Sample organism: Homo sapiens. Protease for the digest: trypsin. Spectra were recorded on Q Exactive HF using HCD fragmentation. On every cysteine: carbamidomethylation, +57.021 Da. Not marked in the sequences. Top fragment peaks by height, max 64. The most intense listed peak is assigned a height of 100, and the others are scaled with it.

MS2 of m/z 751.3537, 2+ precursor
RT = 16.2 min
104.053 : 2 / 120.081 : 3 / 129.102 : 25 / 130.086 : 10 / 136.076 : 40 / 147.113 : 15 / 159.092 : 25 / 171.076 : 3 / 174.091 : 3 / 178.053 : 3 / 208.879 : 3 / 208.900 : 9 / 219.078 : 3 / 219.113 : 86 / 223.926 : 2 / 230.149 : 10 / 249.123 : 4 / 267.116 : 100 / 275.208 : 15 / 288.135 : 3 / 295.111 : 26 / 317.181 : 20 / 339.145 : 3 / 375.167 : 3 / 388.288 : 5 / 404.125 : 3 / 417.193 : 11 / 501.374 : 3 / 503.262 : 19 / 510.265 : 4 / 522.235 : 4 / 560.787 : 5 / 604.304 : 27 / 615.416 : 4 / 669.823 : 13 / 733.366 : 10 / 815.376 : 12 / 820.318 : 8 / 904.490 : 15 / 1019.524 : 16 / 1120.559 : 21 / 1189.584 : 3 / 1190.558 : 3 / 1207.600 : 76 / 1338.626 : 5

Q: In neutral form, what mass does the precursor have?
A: It comes to 1500.693 Da, via (m/z − 1.00728) × 2.

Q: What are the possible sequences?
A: YMSTDCENLLKK
Estimated confidence: high
Alternative assignments: none

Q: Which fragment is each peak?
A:
y1: 147.113
y2: 275.208
y3: 388.288
y4: 501.374
y5: 615.416
y7: 904.490
y8: 1019.524
y8++: 510.265
y9: 1120.559
y9++: 560.787
y10: 1207.600
y10++: 604.304
y11: 1338.626
y11++: 669.823
b2: 295.111
y1-H2O: 129.102
y1-NH3: 130.086
y10-H2O: 1189.584
y10-NH3: 1190.558
a2: 267.116
int MS: 219.078
int CEN: 404.125
imm M: 104.053
imm Y: 136.076

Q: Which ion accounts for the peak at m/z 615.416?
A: m/z 615.416 is identified as y5, representing the last 5 residues (NLLKK), charge 1+.